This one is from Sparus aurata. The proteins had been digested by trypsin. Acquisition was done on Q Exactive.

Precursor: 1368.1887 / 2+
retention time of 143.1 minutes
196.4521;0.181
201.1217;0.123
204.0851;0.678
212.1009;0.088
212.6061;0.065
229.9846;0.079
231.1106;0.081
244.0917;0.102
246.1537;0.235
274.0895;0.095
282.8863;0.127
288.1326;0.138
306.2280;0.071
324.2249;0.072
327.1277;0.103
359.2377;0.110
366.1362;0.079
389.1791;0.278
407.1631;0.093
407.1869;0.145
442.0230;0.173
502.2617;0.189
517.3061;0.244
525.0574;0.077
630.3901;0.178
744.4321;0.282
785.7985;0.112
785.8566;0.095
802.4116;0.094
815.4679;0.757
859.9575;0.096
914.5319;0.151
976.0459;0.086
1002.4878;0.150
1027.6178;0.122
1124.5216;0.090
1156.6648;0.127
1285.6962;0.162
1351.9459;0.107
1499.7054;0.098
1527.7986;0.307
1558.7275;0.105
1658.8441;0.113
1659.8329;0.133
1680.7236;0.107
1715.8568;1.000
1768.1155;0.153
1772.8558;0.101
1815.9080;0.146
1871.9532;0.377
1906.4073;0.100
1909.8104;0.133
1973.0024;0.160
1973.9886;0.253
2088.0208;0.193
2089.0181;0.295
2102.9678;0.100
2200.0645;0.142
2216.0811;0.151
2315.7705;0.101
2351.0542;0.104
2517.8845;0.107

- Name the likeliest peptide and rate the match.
  GTFTIQDTGVGMNQEELVANLGTIAR
Estimated probability: 99%
Also possible: -

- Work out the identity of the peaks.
  246.15 → y2
359.24 → y3
517.31 → y5
630.39 → y6
744.43 → y7
815.47 → y8
914.53 → y9
1027.62 → y10
1156.66 → y11
1285.70 → y12
1527.80 → y14
1658.84 → y15
1715.86 → y16
1871.95 → y18
1973.00 → y19
2088.02 → y20
2216.08 → y21
407.19 → b4
288.13 → b3-H2O
389.18 → b4-H2O
502.26 → b5-H2O
1002.49 → b10-H2O
244.09 → int(QD)
2089.02 → y20 iso1